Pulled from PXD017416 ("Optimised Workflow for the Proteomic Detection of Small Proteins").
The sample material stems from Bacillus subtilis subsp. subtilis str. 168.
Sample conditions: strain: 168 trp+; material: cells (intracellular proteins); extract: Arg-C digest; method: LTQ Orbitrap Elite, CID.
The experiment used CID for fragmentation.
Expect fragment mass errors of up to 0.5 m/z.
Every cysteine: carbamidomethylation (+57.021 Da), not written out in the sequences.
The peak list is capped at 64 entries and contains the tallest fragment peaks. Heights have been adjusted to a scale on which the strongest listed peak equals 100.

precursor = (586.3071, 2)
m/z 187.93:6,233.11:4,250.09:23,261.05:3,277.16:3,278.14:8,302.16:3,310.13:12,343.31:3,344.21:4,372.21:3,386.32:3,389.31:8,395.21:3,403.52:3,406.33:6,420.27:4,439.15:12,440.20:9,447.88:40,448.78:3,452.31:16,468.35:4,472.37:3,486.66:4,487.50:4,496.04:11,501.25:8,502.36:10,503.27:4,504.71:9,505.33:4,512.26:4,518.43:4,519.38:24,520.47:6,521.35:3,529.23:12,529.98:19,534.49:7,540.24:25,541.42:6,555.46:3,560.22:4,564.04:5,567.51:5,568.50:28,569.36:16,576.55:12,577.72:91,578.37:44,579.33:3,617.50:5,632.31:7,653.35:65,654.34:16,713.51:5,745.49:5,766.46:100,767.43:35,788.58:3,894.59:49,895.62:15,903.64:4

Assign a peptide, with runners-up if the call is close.
* NYKIIRDSY	0.99

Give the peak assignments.
| m/z | ion |
|---|---|
| 766.46 | y(6) |
| 577.72 | prec-H2O++ |
| 653.35 | y(5) |
| 894.59 | y(7) |
| 447.88 | y(7)++ |
| 767.43 | y(6) M+1 |
| 540.24 | y(4) |
| 519.38 | b(4) |
| 250.09 | a(2) |
| 654.34 | y(5) M+1 |
| 452.31 | b(7)++ |
| 895.62 | y(7) M+1 |
| 529.23 | y(8)++ |
| 496.04 | b(8)++ |
| 502.36 | b(4)-NH3 |
| 278.14 | b(2) |
| 389.31 | b(3)-NH3 |
| 501.25 | b(4)-H2O |
| 541.42 | y(4) M+1 |
| 520.47 | b(4) M+1 |
| 406.33 | b(3) |
| 903.64 | b(7) |
| 503.27 | b(4)-NH3 M+1 |
| 788.58 | b(6) |
| 261.05 | b(2)-NH3 |